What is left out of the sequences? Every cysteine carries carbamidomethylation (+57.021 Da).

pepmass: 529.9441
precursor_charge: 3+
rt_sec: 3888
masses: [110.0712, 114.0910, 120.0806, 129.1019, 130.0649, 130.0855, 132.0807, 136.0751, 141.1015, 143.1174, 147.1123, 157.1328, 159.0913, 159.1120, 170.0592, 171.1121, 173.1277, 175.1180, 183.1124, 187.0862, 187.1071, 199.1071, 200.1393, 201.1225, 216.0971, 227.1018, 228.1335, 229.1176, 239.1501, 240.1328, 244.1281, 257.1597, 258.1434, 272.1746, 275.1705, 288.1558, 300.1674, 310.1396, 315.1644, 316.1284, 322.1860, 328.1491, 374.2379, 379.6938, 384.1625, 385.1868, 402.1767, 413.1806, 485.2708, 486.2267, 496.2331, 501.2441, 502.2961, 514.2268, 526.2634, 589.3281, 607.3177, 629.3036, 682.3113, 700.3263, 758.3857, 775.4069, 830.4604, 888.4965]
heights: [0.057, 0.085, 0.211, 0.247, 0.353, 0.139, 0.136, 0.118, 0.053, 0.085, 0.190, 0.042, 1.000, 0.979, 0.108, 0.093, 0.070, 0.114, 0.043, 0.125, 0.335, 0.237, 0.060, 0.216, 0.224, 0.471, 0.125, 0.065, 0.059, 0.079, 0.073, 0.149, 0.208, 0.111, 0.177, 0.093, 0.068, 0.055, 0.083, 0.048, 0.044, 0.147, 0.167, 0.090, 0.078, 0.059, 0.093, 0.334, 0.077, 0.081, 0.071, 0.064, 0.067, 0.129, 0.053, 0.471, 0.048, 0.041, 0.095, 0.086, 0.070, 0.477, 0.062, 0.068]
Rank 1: SVTPEWIWSQVQK
Confidence in the match: very high
Could also be: none close
Modifications: none | Molecular formula: C74H110N18O21 | Calculated monoisotopic mass: 1586.8093 Da | Share of listed intensity explained: 79% | Protein's organism: Phaeodactylum tricornutum | Order not fixed by the main ion series: S1-V2, P4-W6
Assignments: 147.11: y1, 275.17: y2, 374.24: y3, 502.30: y4, 589.33: y5, 775.41: y6, 888.50: y7, 187.11: b2, 288.16: b3, 700.33: b6, 129.10: y1-H2O, 130.09: y1-NH3, 257.16: y2-H2O, 258.14: y2-NH3, 485.27: y4-NH3, 758.39: y6-NH3, 379.69: y6-NH3(2+), 496.23: b5-H2O, 682.31: b6-H2O, 159.11: a2, 171.11: internal-TP-CO, 173.13: internal-VT-CO, 183.11: internal-VT-H2O, 199.11: internal-TP, 200.14: internal-QV-CO, 201.12: internal-VT, 216.10: internal-SQ, 227.10: internal-PE, 228.13: internal-QV, 272.17: internal-WI-CO, 300.17: internal-WI, 310.14: internal-TPE-H2O, 315.16: internal-SQV, 316.13: internal-EW, 328.15: internal-TPE, 384.16: internal-WSQ-H2O, 402.18: internal-WSQ, 413.18: internal-PEW, 501.24: internal-WSQV, 514.23: internal-TPEW, 526.26: internal-PEWI, 159.09: imm. W

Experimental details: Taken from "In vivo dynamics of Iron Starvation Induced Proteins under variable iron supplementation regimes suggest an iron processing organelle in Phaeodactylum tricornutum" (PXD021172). organism=Phaeodactylum tricornutum. Recorded for this sample: material: cells. Proteolytic enzyme: trypsin. The mass spectrometer used for acquisition was Q Exactive Plus.